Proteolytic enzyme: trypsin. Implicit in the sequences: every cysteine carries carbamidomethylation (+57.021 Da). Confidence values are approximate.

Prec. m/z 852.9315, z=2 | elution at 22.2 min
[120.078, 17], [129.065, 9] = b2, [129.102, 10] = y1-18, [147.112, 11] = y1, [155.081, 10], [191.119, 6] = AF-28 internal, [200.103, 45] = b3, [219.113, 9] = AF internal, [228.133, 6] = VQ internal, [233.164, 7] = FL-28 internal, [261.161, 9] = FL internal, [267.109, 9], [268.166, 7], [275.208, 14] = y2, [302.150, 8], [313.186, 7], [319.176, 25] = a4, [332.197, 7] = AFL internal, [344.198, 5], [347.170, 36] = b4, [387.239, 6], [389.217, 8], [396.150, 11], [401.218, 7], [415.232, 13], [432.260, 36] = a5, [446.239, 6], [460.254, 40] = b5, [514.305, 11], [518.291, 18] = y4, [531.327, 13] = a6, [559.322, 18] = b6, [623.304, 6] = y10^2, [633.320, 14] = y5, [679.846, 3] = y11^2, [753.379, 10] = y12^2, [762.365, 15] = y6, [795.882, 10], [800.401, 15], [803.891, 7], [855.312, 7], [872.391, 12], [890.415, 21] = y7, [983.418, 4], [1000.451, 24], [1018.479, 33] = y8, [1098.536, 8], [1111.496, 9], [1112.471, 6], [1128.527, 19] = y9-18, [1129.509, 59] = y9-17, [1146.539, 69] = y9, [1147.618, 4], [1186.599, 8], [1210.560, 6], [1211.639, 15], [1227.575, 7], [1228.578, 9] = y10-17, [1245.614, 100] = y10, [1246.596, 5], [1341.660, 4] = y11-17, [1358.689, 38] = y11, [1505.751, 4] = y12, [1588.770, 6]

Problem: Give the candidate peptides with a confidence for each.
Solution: {"GAAFLVQQQEDNEKK": "almost certain, 99%"}

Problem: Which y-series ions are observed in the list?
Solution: y1, y2, y4, y5, y6, y7, y8, y9, y10, y11 and y12.

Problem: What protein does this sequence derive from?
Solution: Hydantoinase (SMACR_01476, A0A8S8ZRW5), residues 285 to 299.

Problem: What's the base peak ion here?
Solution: The ion observed at m/z 1245.614 is y10. It represents the last 10 residues (VQQQEDNEKK), charge 1+.